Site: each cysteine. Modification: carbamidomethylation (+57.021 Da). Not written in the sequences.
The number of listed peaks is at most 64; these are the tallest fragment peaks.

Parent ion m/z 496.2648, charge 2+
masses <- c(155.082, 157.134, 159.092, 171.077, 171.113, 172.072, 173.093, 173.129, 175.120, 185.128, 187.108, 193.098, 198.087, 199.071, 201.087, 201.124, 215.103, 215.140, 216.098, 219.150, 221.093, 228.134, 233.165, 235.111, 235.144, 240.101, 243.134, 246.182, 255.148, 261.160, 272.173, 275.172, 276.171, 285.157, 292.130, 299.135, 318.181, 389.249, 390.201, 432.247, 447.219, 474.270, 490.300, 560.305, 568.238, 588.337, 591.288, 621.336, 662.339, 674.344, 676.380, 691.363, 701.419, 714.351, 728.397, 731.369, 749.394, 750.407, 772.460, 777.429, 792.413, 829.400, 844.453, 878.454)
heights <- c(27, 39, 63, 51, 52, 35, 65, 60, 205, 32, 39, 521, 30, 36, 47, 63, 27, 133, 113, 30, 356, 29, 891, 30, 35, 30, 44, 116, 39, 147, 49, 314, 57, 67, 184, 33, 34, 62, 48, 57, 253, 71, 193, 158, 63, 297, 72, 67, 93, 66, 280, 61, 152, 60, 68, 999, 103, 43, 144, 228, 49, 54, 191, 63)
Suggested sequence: FLGNLGDGAK, probability 99%
Modified residues: none
Precursor mass error: +1.6 ppm
Share of listed intensity explained: 41%
Cleavages seen: 7 of 9
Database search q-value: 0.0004
Source protein: Gamma carbonic anhydrase family protein (THAPSDRAFT_31046, B8BQV4)
Annotation: 201.124 is y2-NH3, 233.165 is a2, 261.160 is b2, 275.172 is y3, 285.157 is internal LGN, 318.181 is b3, 390.201 is y4, 447.219 is y5, 560.305 is y6, 674.344 is y7, 714.351 is y8-NH3, 731.369 is y8, 844.453 is y9

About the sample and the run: Experimental condition: organism: Thalassiosira pseudonana; strain: CCMP1335; material: whole cells; treatment: cobalt added (no zinc); time: log phase; medium: EDTA-buffered trace metal seawater medium. Proteins were digested with trypsin. The measurements were made on Q Exactive.